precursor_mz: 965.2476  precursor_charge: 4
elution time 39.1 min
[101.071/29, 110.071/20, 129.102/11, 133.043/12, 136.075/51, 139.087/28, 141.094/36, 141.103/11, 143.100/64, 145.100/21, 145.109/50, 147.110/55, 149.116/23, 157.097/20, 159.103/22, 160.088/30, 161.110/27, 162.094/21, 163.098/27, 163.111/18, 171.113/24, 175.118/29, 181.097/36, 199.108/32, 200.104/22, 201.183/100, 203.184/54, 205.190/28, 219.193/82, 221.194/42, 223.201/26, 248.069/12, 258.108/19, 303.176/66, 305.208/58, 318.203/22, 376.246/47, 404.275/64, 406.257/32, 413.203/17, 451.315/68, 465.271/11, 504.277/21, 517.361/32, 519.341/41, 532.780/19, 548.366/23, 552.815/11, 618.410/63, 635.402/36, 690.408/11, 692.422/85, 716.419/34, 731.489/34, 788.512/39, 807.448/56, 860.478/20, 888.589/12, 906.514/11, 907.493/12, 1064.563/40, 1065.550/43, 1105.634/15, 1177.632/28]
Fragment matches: {"451.32": "y1", "635.40": "y3", "318.20": "y3++", "692.42": "y4", "807.45": "y5", "906.51": "y6", "552.82": "y8++", "404.28": "b1", "517.36": "b2", "860.48": "b5", "1064.56": "b7", "1177.63": "b8", "258.11": "int(AEG)", "413.20": "int(PTVD)", "101.07": "imm(Q)", "110.07": "imm(H)", "305.21": "whole tag"}
Possible peptides:
1. (+304.21)-VINDNFGLAEGLM(+15.99)TTVHSMTATQPTVDGPSK(+304.21) at M+2 - 45%
2. (+304.21)-VINDNFGLAEGLMTTVHSM(+15.99)TATQPTVDGPSK(+304.21) at M+2 - 40%
Taxon: Microcystis aeruginosa | Precursor neutral mass: 3856.961 Da (M+2 peak)

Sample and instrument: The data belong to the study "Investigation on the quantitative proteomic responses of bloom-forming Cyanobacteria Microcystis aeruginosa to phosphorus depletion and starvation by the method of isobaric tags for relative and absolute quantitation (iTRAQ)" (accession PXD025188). Source species: Microcystis aeruginosa. Experimental condition: strain: FACHB-905; material: cells; medium: BG-11 with varied phosphorus; time: 7 days; mixed conditions: phosphorus 5.4 mg/L (2 replicates), 0.054 mg/L (3 replicates), 0 mg/L (3 replicates); fraction: SCX fraction 7. Protease: trypsin. MS/MS on Q Exactive HF, fragmentation by HCD.